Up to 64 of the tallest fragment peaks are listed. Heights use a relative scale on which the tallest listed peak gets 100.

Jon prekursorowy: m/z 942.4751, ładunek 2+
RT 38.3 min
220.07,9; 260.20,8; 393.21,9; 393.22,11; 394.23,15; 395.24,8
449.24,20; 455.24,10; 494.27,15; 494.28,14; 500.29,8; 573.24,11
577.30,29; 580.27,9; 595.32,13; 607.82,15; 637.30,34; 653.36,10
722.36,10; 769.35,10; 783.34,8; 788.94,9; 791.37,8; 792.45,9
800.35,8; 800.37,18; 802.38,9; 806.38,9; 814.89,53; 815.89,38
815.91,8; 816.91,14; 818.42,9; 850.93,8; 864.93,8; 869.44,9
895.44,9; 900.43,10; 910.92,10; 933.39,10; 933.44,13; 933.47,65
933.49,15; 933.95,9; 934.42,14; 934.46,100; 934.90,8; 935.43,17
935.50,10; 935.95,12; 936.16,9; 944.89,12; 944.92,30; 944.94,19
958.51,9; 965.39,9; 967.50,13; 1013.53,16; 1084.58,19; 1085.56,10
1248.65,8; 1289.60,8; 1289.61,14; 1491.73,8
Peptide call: GVVHTTGGYLVYGMSTNK (90%)
Elemental formula: C83H130N22O26S
Theoretical neutral mass: 1882.9247 Da
Mass error: +5.8 ppm
Share of listed intensity explained: 36%
Bond coverage: 8 of 17
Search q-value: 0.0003
Protein match: Acetate--CoA ligase (NEF87_005086, A0ABY6HZQ2)
Residues: 275-292
Measured neutral mass: 1882.936 Da
Stretches of unproven order: G1-V3, G7-V11, S15-K18
Marked peaks:
mz,ion
449.24,y4
580.27,y5
637.30,y6
800.37,y7
1289.61,y12
1491.73,y14
814.89,y15²⁺
393.22,b4
494.27,b5
595.32,b6
1084.58,b11
783.34,y7-NH3
806.38,y15-NH3²⁺
577.30,b6-H2O
967.50,b10-H2O
933.47,p-H2O²⁺
933.95,p-NH3²⁺

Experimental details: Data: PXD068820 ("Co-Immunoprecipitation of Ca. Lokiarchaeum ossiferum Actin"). Source species: Candidatus Lokiarchaeum ossiferum. Recorded for this sample: material: formaldehyde-crosslinked cell lysate; treatment: anti-Lokiactin antibody pull-down; extract: immunoprecipitation, on-bead digest. Digest: trypsin. Measurements were performed with timsTOF HT as the instrument.